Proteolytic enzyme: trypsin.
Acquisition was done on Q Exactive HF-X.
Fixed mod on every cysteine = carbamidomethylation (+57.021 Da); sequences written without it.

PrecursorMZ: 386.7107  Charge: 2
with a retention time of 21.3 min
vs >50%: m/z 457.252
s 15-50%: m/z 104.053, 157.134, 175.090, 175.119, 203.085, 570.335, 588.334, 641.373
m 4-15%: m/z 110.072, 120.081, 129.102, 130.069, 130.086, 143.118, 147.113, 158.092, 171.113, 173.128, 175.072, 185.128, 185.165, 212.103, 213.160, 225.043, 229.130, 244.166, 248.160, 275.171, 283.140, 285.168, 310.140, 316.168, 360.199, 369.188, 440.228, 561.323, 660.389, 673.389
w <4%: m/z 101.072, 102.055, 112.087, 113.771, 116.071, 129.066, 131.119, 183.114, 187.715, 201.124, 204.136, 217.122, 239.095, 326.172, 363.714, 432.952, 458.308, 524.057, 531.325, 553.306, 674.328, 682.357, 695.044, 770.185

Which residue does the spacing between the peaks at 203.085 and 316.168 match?
A difference of 113.083 is observed; it matches leucine or isoleucine (L/I), residue mass 113.084.

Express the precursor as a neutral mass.
From (m/z − 1.00728) × 2 we get 771.407 Da.

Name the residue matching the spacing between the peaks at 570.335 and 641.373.
The observed gap, 71.038, agrees with the residue mass of alanine (A), 71.037.

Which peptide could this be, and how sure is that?
MALPNAR
Confidence: very strong, 99%

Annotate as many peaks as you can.
y1 (175.119), y3 (360.199), y4 (457.252), y4^2 (229.130), y5 (570.335), y6 (641.373), b2 (203.085), b3 (316.168), y1-NH3 (158.092), y4-NH3 (440.228), y5-NH3 (553.306), a2 (175.090), int AL-CO (157.134), int AL (185.128), int PN (212.103), int PNA (283.140), M immonium (104.053), R-NH3 immonium (112.087)